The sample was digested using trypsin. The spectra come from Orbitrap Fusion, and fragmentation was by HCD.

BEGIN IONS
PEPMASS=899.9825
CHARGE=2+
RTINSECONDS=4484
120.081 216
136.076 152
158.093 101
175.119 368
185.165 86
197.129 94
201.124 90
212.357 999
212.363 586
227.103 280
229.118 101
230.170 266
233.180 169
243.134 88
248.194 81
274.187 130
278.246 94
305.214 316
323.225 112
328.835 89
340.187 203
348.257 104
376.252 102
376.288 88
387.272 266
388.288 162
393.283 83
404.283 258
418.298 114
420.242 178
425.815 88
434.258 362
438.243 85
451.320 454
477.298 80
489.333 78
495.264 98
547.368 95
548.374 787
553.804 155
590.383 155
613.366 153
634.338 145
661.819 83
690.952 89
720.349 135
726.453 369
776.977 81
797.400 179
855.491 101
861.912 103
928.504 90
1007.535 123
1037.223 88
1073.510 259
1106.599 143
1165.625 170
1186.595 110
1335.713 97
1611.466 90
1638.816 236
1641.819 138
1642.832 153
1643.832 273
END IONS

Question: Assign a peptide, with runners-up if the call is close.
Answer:
#1 [TMTpro]-EAEYFELPELVR, 0.99

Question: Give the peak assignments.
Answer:
- y_1, 175.12
- y_2, 274.19
- y_3, 387.27
- y_5, 613.37
- y_6, 726.45
- y_7, 855.49
- y_9, 1165.63
- b_1, 434.26
- b_3, 634.34
- b_4, 797.40
- b_6, 1073.51
- b_7, 1186.60
- y_1-17, 158.09
- a_2, 477.30
- internal ELP, 340.19
- Imm-F, 120.08
- Imm-Y, 136.08
- cleaved tag, 305.21